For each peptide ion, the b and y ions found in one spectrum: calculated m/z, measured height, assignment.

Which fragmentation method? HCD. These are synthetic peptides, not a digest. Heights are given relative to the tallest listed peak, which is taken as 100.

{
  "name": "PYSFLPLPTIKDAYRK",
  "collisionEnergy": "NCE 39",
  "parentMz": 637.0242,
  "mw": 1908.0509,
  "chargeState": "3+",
  "productMz": [147.113, 261.123, 303.214, 326.674, 348.155, 390.722, 447.264, 466.277, 495.224, 497.788, 537.314, 546.314, 602.856, 608.308, 651.382, 652.341, 705.361, 707.924, 780.436, 818.445, 824.975, 893.520, 994.568, 1091.621, 1204.705, 1301.758, 1414.842],
  "rel_int": [13, 55, 3, 1, 41, 8, 7, 4, 19, 9, 66, 100, 9, 23, 23, 52, 6, 6, 36, 3, 2, 17, 15, 83, 10, 49, 2],
  "label": ["y1+", "b2+", "y2+", "y5++", "b3+", "y6++", "y7++", "y3+", "b4+", "y8++", "y4+", "y9++", "y10++", "b5+", "y11++", "y5+", "b6+", "y12++", "y6+", "b7+", "y14++", "y7+", "y8+", "y9+", "y10+", "y11+", "y12+"]
}

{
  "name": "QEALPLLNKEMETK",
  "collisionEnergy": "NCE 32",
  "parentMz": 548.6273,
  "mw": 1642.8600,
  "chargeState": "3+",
  "productMz": [147.113, 248.160, 258.108, 329.146, 377.203, 383.194, 440.216, 442.230, 496.758, 508.244, 539.282, 553.300, 601.826, 637.286, 658.368, 693.887, 749.385, 765.381, 879.424, 992.508, 1105.592, 1202.645],
  "rel_int": [20, 29, 4, 4, 2, 3, 5, 5, 9, 8, 5, 11, 100, 15, 7, 6, 2, 13, 22, 20, 5, 6],
  "label": ["y1+", "y2+", "b2+", "b3+", "y3+", "y6++", "y7++", "b4+", "y8++", "y4+", "b5+", "y9++", "y10++", "y5+", "y11++", "y12++", "b13++", "y6+", "y7+", "y8+", "y9+", "y10+"]
}

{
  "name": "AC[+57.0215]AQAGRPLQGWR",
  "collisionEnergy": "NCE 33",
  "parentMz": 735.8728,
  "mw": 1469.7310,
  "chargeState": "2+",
  "productMz": [175.119, 232.075, 303.112, 418.220, 431.171, 456.762, 485.272, 502.208, 520.791, 546.278, 584.820, 620.339, 659.362, 700.354, 715.330, 756.415, 925.467, 1053.526, 1110.547, 1296.627],
  "rel_int": [100, 62, 31, 13, 18, 6, 5, 8, 9, 8, 10, 16, 6, 8, 48, 90, 9, 17, 13, 23],
  "label": ["y1+", "b2+", "b3+", "y3+", "b4+", "y7++", "y8++", "b5+", "y9++", "y4+", "y10++", "y11++", "y5+", "y12++", "b7+", "y6+", "b9+", "b10+", "b11+", "b12+"]
}

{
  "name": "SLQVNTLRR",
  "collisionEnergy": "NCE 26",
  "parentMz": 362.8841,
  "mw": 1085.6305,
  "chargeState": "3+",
  "productMz": [175.119, 201.123, 330.201, 379.735, 443.764, 500.307, 659.395],
  "rel_int": [6, 5, 5, 24, 100, 7, 2],
  "label": ["y1+", "b2+", "y5++", "y6++", "y7++", "y8++", "y5+"]
}

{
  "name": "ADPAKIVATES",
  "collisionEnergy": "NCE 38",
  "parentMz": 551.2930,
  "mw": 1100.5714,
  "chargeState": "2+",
  "productMz": [106.050, 187.071, 235.092, 284.124, 336.140, 355.161, 374.216, 383.727, 407.177, 458.261, 483.256, 506.246, 596.340, 695.409, 747.425, 766.446, 818.462, 867.493, 915.515],
  "rel_int": [100, 75, 29, 41, 14, 24, 8, 4, 4, 14, 10, 2, 31, 18, 8, 10, 6, 4, 8],
  "label": ["y1+", "b2+", "y2+", "b3+", "y3+", "b4+", "y7++", "b8++", "y4+", "y9++", "b5+", "y5+", "b6+", "b7+", "y7+", "b8+", "y8+", "b9+", "y9+"]
}

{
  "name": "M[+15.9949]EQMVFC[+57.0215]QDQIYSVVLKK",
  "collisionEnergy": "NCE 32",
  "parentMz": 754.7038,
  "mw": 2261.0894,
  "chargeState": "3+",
  "productMz": [147.113, 275.208, 277.085, 388.292, 405.144, 418.766, 475.308, 487.360, 536.184, 539.337, 586.429, 596.850, 635.253, 660.880, 673.461, 740.895, 782.321, 814.429, 836.524, 863.963, 929.484, 942.352, 949.608, 993.513, 1077.667, 1185.437, 1192.694, 1313.496, 1320.752, 1627.851],
  "rel_int": [14, 28, 36, 29, 59, 5, 2, 28, 36, 2, 13, 6, 48, 6, 43, 24, 25, 39, 100, 17, 14, 5, 31, 8, 18, 5, 22, 2, 10, 2],
  "label": ["y1+", "y2+", "b2+", "y3+", "b3+", "y7++", "y8++", "y4+", "b4+", "y9++", "y5+", "y10++", "b5+", "y11++", "y6+", "y12++", "b6+", "y13++", "y7+", "y14++", "y15++", "b7+", "y8+", "y16++", "y9+", "b9+", "y10+", "b10+", "y11+", "y13+"]
}

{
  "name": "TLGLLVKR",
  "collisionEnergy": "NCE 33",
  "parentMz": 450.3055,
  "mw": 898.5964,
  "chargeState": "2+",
  "productMz": [175.119, 215.139, 258.187, 272.160, 303.214, 314.729, 343.240, 385.245, 399.782, 402.282, 515.366, 628.450, 685.472, 725.492, 798.556],
  "rel_int": [25, 13, 2, 12, 5, 3, 11, 4, 7, 11, 21, 9, 100, 2, 4],
  "label": ["y1+", "b2+", "y4++", "b3+", "y2+", "y5++", "y6++", "b4+", "y7++", "y3+", "y4+", "y5+", "y6+", "b7+", "y7+"]
}

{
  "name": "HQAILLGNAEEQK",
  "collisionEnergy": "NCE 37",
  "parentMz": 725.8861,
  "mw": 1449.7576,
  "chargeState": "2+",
  "productMz": [147.113, 266.125, 275.171, 337.162, 404.214, 450.246, 459.761, 533.257, 563.330, 604.294, 676.414, 718.337, 733.436, 775.358, 847.478, 888.442, 918.516, 1001.526, 1047.558, 1114.610, 1176.601, 1185.647, 1313.706],
  "rel_int": [16, 100, 20, 44, 15, 39, 9, 19, 34, 16, 19, 5, 10, 43, 10, 28, 7, 26, 6, 11, 3, 23, 4],
  "label": ["y1+", "b2+", "y2+", "b3+", "y3+", "b4+", "b9++", "y4+", "b5+", "y5+", "b6+", "y6+", "b7+", "y7+", "b8+", "y8+", "b9+", "y9+", "b10+", "y10+", "b11+", "y11+", "y12+"]
}